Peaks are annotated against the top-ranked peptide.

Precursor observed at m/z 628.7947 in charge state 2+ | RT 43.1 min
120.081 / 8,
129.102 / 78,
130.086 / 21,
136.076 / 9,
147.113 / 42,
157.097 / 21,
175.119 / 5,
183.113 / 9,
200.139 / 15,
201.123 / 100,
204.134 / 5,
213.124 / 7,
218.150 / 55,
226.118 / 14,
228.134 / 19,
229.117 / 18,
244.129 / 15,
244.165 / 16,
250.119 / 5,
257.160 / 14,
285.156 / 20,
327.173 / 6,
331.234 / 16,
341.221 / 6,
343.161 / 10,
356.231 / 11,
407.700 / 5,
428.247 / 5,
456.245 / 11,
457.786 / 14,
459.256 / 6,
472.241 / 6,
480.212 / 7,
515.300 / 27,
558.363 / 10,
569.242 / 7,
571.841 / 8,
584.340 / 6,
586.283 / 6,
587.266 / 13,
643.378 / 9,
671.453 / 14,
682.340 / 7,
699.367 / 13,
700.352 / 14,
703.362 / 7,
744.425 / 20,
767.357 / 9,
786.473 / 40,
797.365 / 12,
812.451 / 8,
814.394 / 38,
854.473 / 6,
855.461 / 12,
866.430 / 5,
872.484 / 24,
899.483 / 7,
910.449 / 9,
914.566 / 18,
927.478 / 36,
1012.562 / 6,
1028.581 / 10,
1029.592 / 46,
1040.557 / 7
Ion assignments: 147.113 is y1 +K | 480.212 is y4 +GEM[Oxidation] | 767.357 is y7 +STV | 213.124 is b2 +[Acetyl]-GI | 129.102 is y1-H2O | 130.086 is y1-NH3 | 703.362 is y7-CH4SO | 866.430 is y8-CH4SO | 136.076 is imm(Y)
Plausible peptides:
#1 [Acetyl]-GINYSTVGEM[Oxidation]K (confidence 90%)
Mods: acetylation on the N-terminus and oxidation on M10; Explained intensity: 18%; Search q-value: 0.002; Residues whose order the peaks leave open: G1-I2, N3-Y4, S5-V7, G8-M10

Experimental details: Experimental condition: organism: Metallosphaera javensis and Candidatus Micrarchaeota ARM-1; material: whole cells; treatment: co-culture with symbiont ARM-1. Proteins were subjected to digestion with trypsin. Precursors were fragmented using HCD; instrument: Orbitrap Exploris 480.